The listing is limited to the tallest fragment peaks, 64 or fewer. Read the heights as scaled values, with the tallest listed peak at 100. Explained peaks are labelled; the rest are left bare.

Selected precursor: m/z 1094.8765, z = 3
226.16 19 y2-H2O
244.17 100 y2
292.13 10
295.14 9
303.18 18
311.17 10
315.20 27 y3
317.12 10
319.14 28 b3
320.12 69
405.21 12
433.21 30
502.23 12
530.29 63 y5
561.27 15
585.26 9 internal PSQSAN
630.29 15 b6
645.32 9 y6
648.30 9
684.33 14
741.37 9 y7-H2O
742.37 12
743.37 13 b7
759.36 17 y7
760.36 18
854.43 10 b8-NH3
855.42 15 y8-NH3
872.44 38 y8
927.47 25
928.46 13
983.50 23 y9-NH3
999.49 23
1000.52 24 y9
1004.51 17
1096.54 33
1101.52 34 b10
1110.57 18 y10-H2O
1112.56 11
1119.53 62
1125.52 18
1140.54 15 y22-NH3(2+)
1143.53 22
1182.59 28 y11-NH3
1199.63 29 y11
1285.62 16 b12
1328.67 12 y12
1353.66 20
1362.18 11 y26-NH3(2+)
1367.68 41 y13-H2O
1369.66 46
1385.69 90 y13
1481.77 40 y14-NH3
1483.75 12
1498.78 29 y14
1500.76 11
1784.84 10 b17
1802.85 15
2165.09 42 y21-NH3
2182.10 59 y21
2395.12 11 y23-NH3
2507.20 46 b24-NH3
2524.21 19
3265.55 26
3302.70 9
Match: NGFIQ(-17.03)SLKDDPSQSANVLGEAQKLNDSQAPK
Reliability: unlikely, 30%
Close rivals: NGFIQSLKDDPSQSAN(-17.03)VLGEAQKLNDSQAPK - unlikely, 15%; NGFIQSLKDDPSQ(-17.03)SANVLGEAQKLNDSQAPK - unlikely, 10%
Measured neutral mass: 3281.608 Da

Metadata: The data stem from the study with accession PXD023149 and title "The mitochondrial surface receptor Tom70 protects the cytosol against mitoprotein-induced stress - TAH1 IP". Sample source (organism): Saccharomyces cerevisiae. The study examines how the mitochondrial outer membrane receptor Tom70 recruits cytosolic chaperones and protects the cytosol from mitochondrial precursor stress. This dataset is a GFP-Trap co-immunoprecipitation of a Tah1-related bait from yeast lysates analysed by LC-MS/MS to identify interaction partners. Conditions of this sample: material: cell lysate; extract: GFP-Trap immunoprecipitate. Digestion: trypsin. Instrument for these spectra: Q Exactive HF. Fragment m/z values are singly charged equivalents where a charge could be assigned, and as recorded otherwise.